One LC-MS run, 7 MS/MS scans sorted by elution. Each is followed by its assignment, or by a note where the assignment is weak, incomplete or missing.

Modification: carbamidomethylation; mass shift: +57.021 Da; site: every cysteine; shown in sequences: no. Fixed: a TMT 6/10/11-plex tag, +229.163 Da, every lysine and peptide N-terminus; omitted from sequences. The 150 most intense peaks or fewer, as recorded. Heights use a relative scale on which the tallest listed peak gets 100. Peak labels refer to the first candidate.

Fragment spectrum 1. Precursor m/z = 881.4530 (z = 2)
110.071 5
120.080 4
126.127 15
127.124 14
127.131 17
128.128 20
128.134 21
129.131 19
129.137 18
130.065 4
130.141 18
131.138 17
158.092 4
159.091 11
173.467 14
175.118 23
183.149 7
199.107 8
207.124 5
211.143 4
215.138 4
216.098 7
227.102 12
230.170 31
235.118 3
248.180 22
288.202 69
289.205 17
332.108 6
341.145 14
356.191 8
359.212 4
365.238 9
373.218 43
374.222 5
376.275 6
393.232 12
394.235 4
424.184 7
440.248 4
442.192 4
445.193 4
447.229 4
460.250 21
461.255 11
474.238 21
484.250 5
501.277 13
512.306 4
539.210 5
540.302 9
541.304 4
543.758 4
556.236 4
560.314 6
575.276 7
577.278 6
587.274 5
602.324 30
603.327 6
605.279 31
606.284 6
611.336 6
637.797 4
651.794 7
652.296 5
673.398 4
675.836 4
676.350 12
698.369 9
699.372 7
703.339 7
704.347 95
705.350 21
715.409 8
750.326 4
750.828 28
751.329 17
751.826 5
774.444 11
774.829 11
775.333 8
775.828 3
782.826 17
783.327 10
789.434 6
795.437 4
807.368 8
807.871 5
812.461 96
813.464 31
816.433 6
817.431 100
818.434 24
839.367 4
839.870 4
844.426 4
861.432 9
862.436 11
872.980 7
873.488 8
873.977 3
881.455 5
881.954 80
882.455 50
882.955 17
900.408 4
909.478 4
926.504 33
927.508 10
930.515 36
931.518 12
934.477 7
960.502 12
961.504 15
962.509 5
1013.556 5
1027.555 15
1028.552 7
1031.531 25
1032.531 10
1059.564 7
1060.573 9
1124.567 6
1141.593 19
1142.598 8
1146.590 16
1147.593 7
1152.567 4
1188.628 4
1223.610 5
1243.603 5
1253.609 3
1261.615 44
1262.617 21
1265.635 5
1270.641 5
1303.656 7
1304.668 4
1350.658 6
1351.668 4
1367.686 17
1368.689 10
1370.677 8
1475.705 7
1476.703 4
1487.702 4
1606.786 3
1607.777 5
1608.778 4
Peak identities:
* 120.080 = imm. F
* 126.127 = tag reporter
* 127.124 = tag reporter
* 127.131 = tag reporter
* 128.128 = tag reporter
* 128.134 = tag reporter
* 129.131 = tag reporter
* 129.137 = tag reporter
* 130.141 = tag reporter
* 131.138 = tag reporter
* 158.092 = y1-NH3
* 175.118 = y1
* 230.170 = intact tag
* 288.202 = y2
* 289.205 = y2 M+1
* 365.238 = a1
* 393.232 = b1
* 394.235 = b1 M+1
* 460.250 = y4
* 461.255 = y4 M+1
* 512.306 = a2
* 540.302 = b2
* 541.304 = b2 M+1
* 575.276 = y5
* 611.336 = b3
* 698.369 = b4
* 699.372 = b4 M+1
* 703.339 = y6
* 861.432 = b5
* 881.455 = precursor²⁺
* 960.502 = b6
* 961.504 = b6 M+1
* 962.509 = b6 M+2
* 1059.564 = b7
* 1060.573 = b7 M+1
First choice: YFASYVVQN[Deamidated]GDIR (99%)
Mods: deamidation on N9
Share of listed intensity explained: 24%
Backbone bonds with an ion: 11 of 12
Protein: 4-hydroxyphenylpyruvate dioxygenase (CTHT_0002700, G0RZE7)

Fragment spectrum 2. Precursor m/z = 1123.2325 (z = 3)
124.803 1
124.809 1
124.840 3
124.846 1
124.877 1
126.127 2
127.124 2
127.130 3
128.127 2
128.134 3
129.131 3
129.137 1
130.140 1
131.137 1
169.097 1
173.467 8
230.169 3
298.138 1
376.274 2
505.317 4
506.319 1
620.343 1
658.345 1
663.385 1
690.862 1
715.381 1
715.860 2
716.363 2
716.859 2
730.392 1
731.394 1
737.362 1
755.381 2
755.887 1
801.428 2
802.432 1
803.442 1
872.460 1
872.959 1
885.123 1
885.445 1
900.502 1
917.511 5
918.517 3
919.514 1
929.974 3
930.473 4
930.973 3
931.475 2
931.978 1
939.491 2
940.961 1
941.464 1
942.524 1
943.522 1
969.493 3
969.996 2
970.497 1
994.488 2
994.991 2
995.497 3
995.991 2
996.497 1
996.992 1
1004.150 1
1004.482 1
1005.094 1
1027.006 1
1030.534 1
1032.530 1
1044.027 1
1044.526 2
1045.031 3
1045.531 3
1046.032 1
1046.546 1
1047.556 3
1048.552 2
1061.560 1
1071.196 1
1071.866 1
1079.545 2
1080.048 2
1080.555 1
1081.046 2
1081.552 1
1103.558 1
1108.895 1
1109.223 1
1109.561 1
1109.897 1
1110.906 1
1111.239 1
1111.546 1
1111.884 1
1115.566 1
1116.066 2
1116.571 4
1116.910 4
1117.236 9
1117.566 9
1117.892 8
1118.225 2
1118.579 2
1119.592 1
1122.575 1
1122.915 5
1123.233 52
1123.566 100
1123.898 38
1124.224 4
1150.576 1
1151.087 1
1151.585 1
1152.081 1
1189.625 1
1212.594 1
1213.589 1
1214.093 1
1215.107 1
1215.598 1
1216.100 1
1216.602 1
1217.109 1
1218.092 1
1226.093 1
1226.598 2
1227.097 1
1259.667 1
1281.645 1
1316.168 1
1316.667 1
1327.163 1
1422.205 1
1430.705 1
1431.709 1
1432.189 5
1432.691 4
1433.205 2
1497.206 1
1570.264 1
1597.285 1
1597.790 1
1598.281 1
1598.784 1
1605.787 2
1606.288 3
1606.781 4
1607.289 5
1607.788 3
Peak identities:
* 126.127 = tag reporter
* 127.124 = tag reporter
* 127.130 = tag reporter
* 128.127 = tag reporter
* 128.134 = tag reporter
* 129.131 = tag reporter
* 129.137 = tag reporter
* 130.140 = tag reporter
* 131.137 = tag reporter
* 230.169 = intact tag
* 376.274 = y1
* 505.317 = y2
* 506.319 = y2 M+1
* 620.343 = y3
* 658.345 = b9²⁺
* 690.862 = y11²⁺
* 715.381 = b4
* 715.860 = b10²⁺
* 716.363 = b10²⁺ M+1
* 716.859 = b10²⁺ M+2
* 755.381 = y12²⁺
* 755.887 = y12²⁺ M+1
* 872.460 = b13²⁺
* 872.959 = b13²⁺ M+1
* 917.511 = y6
* 918.517 = y6 M+1
* 919.514 = y6 M+2
* 929.974 = b14²⁺
* 930.473 = b14²⁺ M+1
* 930.973 = b14²⁺ M+2
* 931.475 = b14²⁺ M+3
* 942.524 = b6
* 943.522 = b6 M+1
* 969.493 = y16²⁺
* 969.996 = y16²⁺ M+1
* 970.497 = y16²⁺ M+2
* 994.488 = b15²⁺
* 994.991 = b15²⁺ M+1
* 995.497 = b15²⁺ M+2
* 995.991 = b15²⁺ M+3
* 1027.006 = y17²⁺
* 1044.027 = b16²⁺
* 1044.526 = b16²⁺ M+1
* 1045.031 = b16²⁺ M+2
* 1045.531 = b16²⁺ M+3
* 1079.545 = b17²⁺
* 1080.048 = b17²⁺ M+1
* 1080.555 = b17²⁺ M+2
* 1123.233 = precursor³⁺
* 1123.566 = precursor³⁺ M+1
* 1123.898 = precursor³⁺ M+2
* 1124.224 = precursor³⁺ M+3
* 1150.576 = b19²⁺
* 1151.087 = b19²⁺ M+1
* 1151.585 = b19²⁺ M+2
* 1152.081 = b19²⁺ M+3
* 1213.589 = y20²⁺
* 1214.093 = y20²⁺ M+1
* 1226.093 = b20²⁺
* 1226.598 = b20²⁺ M+1
* 1227.097 = b20²⁺ M+2
* 1281.645 = y10
* 1327.163 = y22²⁺
* 1430.705 = b10
* 1431.709 = b10 M+1
* 1432.189 = b24²⁺
* 1432.691 = b24²⁺ M+1
First choice: NIEEARPFEDLTVDEVAAAEPSIDEK with a sodium ion in place of a proton (+21.982 Da) (unlocalised) (90%)
Protein: ATP synthase subunit d, mitochondrial (CTHT_0014470, G0S1Q8)

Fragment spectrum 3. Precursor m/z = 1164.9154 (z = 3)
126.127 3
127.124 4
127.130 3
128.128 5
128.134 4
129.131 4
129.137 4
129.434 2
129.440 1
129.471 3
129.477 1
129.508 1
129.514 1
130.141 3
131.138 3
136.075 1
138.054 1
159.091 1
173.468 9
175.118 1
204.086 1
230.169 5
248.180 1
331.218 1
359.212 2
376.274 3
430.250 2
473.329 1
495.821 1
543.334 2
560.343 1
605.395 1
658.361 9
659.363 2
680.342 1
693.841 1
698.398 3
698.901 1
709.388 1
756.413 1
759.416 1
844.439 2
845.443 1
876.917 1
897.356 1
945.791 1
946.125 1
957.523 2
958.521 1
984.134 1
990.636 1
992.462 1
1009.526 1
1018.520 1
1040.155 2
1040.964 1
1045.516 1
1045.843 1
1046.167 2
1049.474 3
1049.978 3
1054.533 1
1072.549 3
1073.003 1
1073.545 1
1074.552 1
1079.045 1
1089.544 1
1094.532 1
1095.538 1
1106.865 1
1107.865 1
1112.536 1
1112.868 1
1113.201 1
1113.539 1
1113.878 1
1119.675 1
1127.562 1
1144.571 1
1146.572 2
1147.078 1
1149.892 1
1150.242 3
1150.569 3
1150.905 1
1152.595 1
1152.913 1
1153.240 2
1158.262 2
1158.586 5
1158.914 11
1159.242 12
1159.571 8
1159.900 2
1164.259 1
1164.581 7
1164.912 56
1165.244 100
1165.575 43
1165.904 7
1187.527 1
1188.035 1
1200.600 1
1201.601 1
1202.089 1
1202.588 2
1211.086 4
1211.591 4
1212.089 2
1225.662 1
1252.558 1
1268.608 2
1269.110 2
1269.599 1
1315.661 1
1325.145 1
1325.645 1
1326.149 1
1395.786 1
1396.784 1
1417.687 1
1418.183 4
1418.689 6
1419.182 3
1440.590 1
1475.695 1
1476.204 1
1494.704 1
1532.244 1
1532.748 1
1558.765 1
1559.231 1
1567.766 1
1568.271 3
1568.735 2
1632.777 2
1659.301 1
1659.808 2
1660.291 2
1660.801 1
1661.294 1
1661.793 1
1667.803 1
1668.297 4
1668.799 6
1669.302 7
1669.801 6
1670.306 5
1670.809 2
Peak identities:
* 126.127 = tag reporter
* 127.124 = tag reporter
* 127.130 = tag reporter
* 128.128 = tag reporter
* 128.134 = tag reporter
* 129.131 = tag reporter
* 129.137 = tag reporter
* 130.141 = tag reporter
* 131.138 = tag reporter
* 159.091 = imm. W
* 230.169 = intact tag
* 331.218 = a1
* 359.212 = b1
* 376.274 = y1
* 430.250 = b2
* 495.821 = y4²⁺
* 543.334 = b3
* 560.343 = y5²⁺
* 658.361 = b4
* 659.363 = b4 M+1
* 698.398 = y7²⁺
* 698.901 = y7²⁺ M+1
* 844.439 = b5
* 845.443 = b5 M+1
* 957.523 = b6
* 958.521 = b6 M+1
* 984.134 = y21³⁺
* 990.636 = y4
* 1018.520 = y13²⁺
* 1045.516 = y14-NH3²⁺
* 1054.533 = b7-H2O
* 1072.549 = b7
* 1073.545 = b7 M+1
* 1074.552 = b7 M+2
* 1089.544 = y15²⁺
* 1119.675 = y5
* 1146.572 = y16²⁺
* 1147.078 = y16²⁺ M+1
* 1164.912 = precursor³⁺
* 1165.244 = precursor³⁺ M+1
* 1165.575 = precursor³⁺ M+2
* 1165.904 = precursor³⁺ M+3
* 1201.601 = b8
* 1211.086 = y17²⁺
* 1211.591 = y17²⁺ M+1
* 1212.089 = y17²⁺ M+2
* 1268.608 = y18²⁺
* 1269.110 = y18²⁺ M+1
* 1325.145 = y19²⁺
* 1325.645 = y19²⁺ M+1
* 1326.149 = y19²⁺ M+2
* 1395.786 = y7
* 1396.784 = y7 M+1
* 1418.183 = y20²⁺
* 1418.689 = y20²⁺ M+1
* 1419.182 = y20²⁺ M+2
* 1475.695 = y21²⁺
* 1476.204 = y21²⁺ M+1
* 1494.704 = b22²⁺
* 1532.244 = y22²⁺
* 1532.748 = y22²⁺ M+1
* 1558.765 = b12
* 1559.231 = b23²⁺
* 1567.766 = y23²⁺
* 1568.271 = y23²⁺ M+1
First choice: EALDWLDENAATATTEDFEEQKEK with a sodium ion in place of a proton (+21.982 Da) (unlocalised) (90%)
Protein: Endoplasmic reticulum chaperone BiP (CTHT_0044200, G0S916)

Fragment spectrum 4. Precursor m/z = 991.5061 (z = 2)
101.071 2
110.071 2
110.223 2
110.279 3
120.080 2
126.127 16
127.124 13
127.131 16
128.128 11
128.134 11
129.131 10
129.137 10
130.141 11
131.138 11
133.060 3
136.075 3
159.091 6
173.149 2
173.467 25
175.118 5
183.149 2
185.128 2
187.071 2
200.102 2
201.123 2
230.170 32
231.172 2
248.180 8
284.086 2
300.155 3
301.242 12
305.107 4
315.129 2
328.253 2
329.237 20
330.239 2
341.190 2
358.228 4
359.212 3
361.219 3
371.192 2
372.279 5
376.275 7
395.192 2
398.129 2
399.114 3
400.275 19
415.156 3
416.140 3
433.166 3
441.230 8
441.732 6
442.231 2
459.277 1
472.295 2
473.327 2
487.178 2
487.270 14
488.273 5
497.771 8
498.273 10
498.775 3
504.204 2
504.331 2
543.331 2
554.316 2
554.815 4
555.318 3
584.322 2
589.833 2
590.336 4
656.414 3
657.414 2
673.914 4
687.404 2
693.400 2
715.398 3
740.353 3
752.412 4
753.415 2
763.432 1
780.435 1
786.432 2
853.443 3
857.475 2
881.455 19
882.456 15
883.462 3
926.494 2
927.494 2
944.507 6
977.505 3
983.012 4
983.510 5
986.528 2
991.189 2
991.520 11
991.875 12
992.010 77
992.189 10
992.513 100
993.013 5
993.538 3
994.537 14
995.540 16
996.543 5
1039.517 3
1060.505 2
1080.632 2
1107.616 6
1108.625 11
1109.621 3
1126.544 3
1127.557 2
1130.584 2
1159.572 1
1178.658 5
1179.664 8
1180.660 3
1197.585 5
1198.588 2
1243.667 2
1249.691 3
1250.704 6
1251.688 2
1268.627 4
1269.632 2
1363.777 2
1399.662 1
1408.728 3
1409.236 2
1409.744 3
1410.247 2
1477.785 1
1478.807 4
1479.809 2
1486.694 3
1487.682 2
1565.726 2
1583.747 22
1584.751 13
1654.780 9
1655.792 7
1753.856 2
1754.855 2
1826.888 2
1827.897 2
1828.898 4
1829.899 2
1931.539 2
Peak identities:
* 101.071 = imm. Q
* 126.127 = tag reporter
* 127.124 = tag reporter
* 127.131 = tag reporter
* 128.128 = tag reporter
* 128.134 = tag reporter
* 129.131 = tag reporter
* 129.137 = tag reporter
* 130.141 = tag reporter
* 131.138 = tag reporter
* 133.060 = y1
* 230.170 = intact tag
* 231.172 = intact tag M+1
* 305.107 = y3
* 358.228 = b1
* 415.156 = y4-H2O
* 416.140 = y4-NH3
* 433.166 = y4
* 459.277 = a2
* 487.178 = y5-NH3
* 487.270 = b2
* 488.273 = b2 M+1
* 504.204 = y5
* 584.322 = b3
* 752.412 = b5
* 753.415 = b5 M+1
* 881.455 = b6
* 882.456 = b6 M+1
* 883.462 = b6 M+2
* 977.505 = b7-NH3
* 994.537 = b7
* 995.540 = b7 M+1
* 996.543 = b7 M+2
* 1107.616 = b8
* 1108.625 = b8 M+1
* 1109.621 = b8 M+2
* 1178.658 = b9
* 1179.664 = b9 M+1
* 1180.660 = b9 M+2
* 1249.691 = b10
* 1250.704 = b10 M+1
First choice: QEPPAELLAALDAQN[Deamidated]GN with an M+1 precursor (80%) or QEPPAELLAALDAQNGN[Deamidated] with an M+1 precursor (10%)
Protein: UDP-glucose 4-epimerase (CTHT_0037640, G0S804)

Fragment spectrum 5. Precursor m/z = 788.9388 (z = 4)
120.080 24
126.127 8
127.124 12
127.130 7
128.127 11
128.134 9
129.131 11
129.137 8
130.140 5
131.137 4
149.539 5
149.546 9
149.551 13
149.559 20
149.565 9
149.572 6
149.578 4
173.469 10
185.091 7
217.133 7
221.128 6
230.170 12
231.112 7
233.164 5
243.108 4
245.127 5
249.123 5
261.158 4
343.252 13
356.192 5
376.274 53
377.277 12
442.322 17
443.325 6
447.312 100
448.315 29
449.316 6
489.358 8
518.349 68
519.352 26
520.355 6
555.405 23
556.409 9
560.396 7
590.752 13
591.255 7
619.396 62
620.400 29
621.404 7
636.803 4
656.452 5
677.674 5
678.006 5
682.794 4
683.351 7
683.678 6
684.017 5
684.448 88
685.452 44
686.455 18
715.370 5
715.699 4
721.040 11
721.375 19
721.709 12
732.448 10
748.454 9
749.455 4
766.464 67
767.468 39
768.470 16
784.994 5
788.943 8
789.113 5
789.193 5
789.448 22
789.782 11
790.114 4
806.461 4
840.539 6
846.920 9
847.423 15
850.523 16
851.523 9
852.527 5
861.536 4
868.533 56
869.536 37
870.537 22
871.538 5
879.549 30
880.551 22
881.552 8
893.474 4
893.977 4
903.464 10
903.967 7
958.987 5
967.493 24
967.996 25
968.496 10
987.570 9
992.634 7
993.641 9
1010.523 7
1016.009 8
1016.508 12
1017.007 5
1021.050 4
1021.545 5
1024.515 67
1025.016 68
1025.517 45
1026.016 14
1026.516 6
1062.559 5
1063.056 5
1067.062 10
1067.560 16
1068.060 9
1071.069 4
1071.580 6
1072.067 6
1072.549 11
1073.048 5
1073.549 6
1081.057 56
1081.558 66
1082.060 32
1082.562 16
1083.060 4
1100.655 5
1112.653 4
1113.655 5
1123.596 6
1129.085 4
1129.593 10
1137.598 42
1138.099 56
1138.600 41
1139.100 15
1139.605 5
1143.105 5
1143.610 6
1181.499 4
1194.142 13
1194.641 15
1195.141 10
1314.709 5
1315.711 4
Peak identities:
* 120.080 = imm. F
* 126.127 = tag reporter
* 127.124 = tag reporter
* 127.130 = tag reporter
* 128.127 = tag reporter
* 128.134 = tag reporter
* 129.131 = tag reporter
* 129.137 = tag reporter
* 130.140 = tag reporter
* 131.137 = tag reporter
* 185.091 = int PS
* 217.133 = int PF-CO
* 221.128 = int FT-CO
* 230.170 = intact tag
* 231.112 = int FT-H2O
* 233.164 = int IF-CO
* 243.108 = int NQ
* 245.127 = int PF
* 249.123 = int FT
* 261.158 = int IF
* 343.252 = b1
* 356.192 = int QNL
* 376.274 = y1
* 377.277 = y1 M+1
* 442.322 = b2
* 443.325 = b2 M+1
* 447.312 = y2
* 448.315 = y2 M+1
* 449.316 = y2 M+2
* 518.349 = y3
* 519.352 = y3 M+1
* 520.355 = y3 M+2
* 555.405 = b3
* 556.409 = b3 M+1
* 619.396 = y4
* 620.400 = y4 M+1
* 621.404 = y4 M+2
* 656.452 = a4
* 684.448 = b4
* 685.452 = b4 M+1
* 686.455 = b4 M+2
* 748.454 = y5-H2O
* 749.455 = y5-H2O M+1
* 766.464 = y5
* 767.468 = y5 M+1
* 768.470 = y5 M+2
* 788.943 = precursor⁴⁺
* 789.193 = precursor⁴⁺ M+1
* 840.539 = a6
* 850.523 = b6-H2O
* 851.523 = b6-H2O M+1
* 852.527 = b6-H2O M+2
* 861.536 = y6-H2O
* 868.533 = b6
* 869.536 = b6 M+1
* 870.537 = b6 M+2
* 871.538 = b6 M+3
* 879.549 = y6
* 880.551 = y6 M+1
* 881.552 = y6 M+2
* 992.634 = y7
* 1021.050 = y16²⁺
* 1021.545 = y16²⁺ M+1
* 1112.653 = b8
* 1113.655 = b8 M+1
* 1143.105 = y18²⁺
* 1143.610 = y18²⁺ M+1
First choice: IVLEPSPFSDNQNLQNLLIFTAAK, carrying a sodium ion in place of a proton (+21.982 Da) at an undetermined site (90%)
Protein: Clathrin heavy chain (CTHT_0072960, G0SHQ1)

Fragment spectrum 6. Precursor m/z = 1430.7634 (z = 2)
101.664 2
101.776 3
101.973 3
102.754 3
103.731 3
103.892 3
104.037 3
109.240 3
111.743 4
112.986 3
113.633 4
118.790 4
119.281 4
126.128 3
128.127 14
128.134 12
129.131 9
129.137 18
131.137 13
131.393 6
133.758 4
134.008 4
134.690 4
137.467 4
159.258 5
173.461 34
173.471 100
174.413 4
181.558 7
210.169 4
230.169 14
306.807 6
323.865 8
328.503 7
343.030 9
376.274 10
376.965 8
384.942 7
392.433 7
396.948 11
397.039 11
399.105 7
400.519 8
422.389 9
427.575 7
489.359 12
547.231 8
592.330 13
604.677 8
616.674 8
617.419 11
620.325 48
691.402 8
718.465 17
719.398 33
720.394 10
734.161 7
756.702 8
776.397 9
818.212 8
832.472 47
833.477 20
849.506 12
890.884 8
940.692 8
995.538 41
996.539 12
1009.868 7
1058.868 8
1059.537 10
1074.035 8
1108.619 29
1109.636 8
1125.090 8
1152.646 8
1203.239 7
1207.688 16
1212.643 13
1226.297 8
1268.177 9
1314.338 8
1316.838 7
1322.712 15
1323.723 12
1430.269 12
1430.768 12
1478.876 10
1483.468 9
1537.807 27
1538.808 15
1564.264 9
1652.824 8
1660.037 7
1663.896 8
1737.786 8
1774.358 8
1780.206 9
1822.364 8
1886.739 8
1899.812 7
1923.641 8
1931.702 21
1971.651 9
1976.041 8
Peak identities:
* 126.128 = tag reporter
* 128.127 = tag reporter
* 128.134 = tag reporter
* 129.131 = tag reporter
* 129.137 = tag reporter
* 131.137 = tag reporter
* 230.169 = intact tag
* 376.274 = y1
* 489.359 = y2
* 592.330 = a3
* 617.419 = y3
* 620.325 = b3
* 718.465 = y4
* 719.398 = b4
* 832.472 = b5
* 833.477 = b5 M+1
* 849.506 = y5
* 995.538 = b6
* 996.539 = b6 M+1
* 1108.619 = b7
* 1207.688 = b8
* 1212.643 = y8
* 1322.712 = b9
* 1323.723 = b9 M+1
* 1430.269 = precursor²⁺
* 1430.768 = precursor²⁺ M+1
* 1537.807 = y11
* 1538.808 = y11 M+1
* 1652.824 = y12
First choice: NFEVLYLVDPIDEYAMTQLK with an M+1 precursor (99%)
Mods: only the fixed ones
Share of listed intensity explained: 44%
Backbone bonds with an ion: 13 of 19
Protein: Heat shock protein hsp90-like protein (CTHT_0068330, G0SH15)

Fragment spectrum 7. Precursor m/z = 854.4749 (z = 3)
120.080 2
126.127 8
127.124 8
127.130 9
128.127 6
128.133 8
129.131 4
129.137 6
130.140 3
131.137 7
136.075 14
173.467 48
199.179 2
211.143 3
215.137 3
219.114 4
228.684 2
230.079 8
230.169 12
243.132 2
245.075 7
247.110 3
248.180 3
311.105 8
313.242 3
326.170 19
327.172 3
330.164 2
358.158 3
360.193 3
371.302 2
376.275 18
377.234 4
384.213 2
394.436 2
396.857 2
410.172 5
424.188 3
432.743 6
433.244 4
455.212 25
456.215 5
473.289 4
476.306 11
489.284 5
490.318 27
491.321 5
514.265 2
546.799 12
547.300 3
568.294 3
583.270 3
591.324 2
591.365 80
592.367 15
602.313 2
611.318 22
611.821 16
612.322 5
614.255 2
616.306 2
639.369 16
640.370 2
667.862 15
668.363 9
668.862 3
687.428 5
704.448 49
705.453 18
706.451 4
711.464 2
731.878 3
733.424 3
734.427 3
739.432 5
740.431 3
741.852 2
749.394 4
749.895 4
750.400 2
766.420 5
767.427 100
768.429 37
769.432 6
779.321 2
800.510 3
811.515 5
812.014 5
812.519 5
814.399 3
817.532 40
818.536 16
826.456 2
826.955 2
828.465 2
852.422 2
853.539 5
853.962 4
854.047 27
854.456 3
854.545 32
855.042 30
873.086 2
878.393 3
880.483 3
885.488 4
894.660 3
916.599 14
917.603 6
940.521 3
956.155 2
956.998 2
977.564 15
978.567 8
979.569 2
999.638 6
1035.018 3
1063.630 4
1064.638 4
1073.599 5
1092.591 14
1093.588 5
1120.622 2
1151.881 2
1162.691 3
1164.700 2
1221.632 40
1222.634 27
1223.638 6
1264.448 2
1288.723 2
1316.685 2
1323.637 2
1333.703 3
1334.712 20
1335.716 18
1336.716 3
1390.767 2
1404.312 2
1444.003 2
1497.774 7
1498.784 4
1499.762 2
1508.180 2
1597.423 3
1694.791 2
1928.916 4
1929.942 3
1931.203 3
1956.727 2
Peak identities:
* 120.080 = imm. F
* 126.127 = tag reporter
* 127.124 = tag reporter
* 127.130 = tag reporter
* 128.127 = tag reporter
* 128.133 = tag reporter
* 129.131 = tag reporter
* 129.137 = tag reporter
* 130.140 = tag reporter
* 131.137 = tag reporter
* 136.075 = imm. Y
* 211.143 = int PL
* 215.137 = int IT
* 219.114 = int M[Oxidation]V-CO
* 230.169 = intact tag
* 243.132 = int EL
* 245.075 = int DE
* 247.110 = int M[Oxidation]V
* 311.105 = int YM[Oxidation]
* 326.170 = int PLD
* 327.172 = int PLD M+1
* 358.158 = int LDE
* 360.193 = int M[Oxidation]VL
* 376.275 = y1
* 377.234 = b1
* 410.172 = int YM[Oxidation]V
* 424.188 = int LYM[Oxidation]
* 455.212 = int PLDE
* 456.215 = int PLDE M+1
* 473.289 = y2-NH3
* 476.306 = b2
* 490.318 = y2
* 491.321 = y2 M+1
* 568.294 = int PLDEL
* 591.365 = y3
* 592.367 = y3 M+1
* 639.369 = b3
* 640.370 = b3 M+1
* 687.428 = y4-NH3
* 704.448 = y4
* 705.453 = y4 M+1
* 706.451 = y4 M+2
* 739.432 = a4
* 740.431 = a4 M+1
* 767.427 = b4
* 768.429 = b4 M+1
* 769.432 = b4 M+2
* 800.510 = y5-NH3
* 817.532 = y5
* 818.536 = y5 M+1
* 916.599 = y6
* 917.603 = y6 M+1
* 977.564 = b6
* 978.567 = b6 M+1
* 979.569 = b6 M+2
* 999.638 = y7-CH4SO
* 1063.630 = y7
* 1064.638 = y7 M+1
* 1092.591 = b7
* 1093.588 = b7 M+1
* 1221.632 = b8
* 1222.634 = b8 M+1
* 1223.638 = b8 M+2
* 1334.712 = b9
* 1335.716 = b9 M+1
* 1336.716 = b9 M+2
* 1497.774 = b10
* 1498.784 = b10 M+1
First choice: FVYQPLDELYM[Oxidation]VLITNK with an M+1 precursor (99%)
Mods: oxidation on M11
Share of listed intensity explained: 66%
Backbone bonds with an ion: 15 of 16
Protein: Coatomer subunit delta (CTHT_0026330, G0S6I4)

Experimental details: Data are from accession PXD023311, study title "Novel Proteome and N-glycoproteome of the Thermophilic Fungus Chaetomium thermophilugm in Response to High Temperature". Biological source: Thermochaetoides thermophila. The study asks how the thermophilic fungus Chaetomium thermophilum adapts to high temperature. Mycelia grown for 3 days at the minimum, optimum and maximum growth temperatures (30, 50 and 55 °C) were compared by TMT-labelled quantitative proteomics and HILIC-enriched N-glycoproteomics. Sample details: strain: CGMCC 3.17990; material: mycelium; medium: CCM medium; time: 3 days growth; temperature: 30, 50 and 55 °C mixed in one TMT set; fraction: 3. Proteolysis was carried out with trypsin. How were the spectra acquired? On Q Exactive Plus, using HCD.